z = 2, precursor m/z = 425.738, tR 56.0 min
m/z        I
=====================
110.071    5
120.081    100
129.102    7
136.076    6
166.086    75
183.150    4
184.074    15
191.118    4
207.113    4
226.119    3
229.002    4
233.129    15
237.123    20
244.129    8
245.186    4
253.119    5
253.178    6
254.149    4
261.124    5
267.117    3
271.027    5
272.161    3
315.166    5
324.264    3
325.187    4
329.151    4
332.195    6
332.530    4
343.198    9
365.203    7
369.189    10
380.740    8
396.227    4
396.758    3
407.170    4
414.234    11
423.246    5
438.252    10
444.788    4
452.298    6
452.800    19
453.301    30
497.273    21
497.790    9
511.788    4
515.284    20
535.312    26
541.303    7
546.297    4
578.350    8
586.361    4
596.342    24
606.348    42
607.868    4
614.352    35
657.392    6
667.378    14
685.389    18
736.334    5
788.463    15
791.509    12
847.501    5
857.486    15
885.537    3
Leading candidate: KDVATVAF (98%)
Formula: C39H63N9O12; Monoisotopic mass: 849.4596 Da; Bonds covered: 6 of 7; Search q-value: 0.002; From protein: C-terminal-binding protein 1 (CTBP1, Q13363)
Assignments:
120.081	imm F
166.086	y1
226.119	b2-H2O
237.123	y2
244.129	b2
254.149	int(VAT-H2O)
272.161	int(VAT)
325.187	b3-H2O
343.198	b3
396.227	b4-H2O
414.234	b4
497.273	b5-H2O
515.284	b5
586.361	a6
596.342	b6-H2O
614.352	b6
657.392	a7
667.378	b7-H2O
685.389	b7

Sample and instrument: The sample originates from Homo sapiens. Conditions of this sample: material: primary tumor tissue (large intestine); clinical group: colorectal adenocarcinoma; extract: HLA class I peptides (W6/32 immunoprecipitation). The peptides went into the measurement without being digested by a protease. Mass spectrometer: Orbitrap Ascend.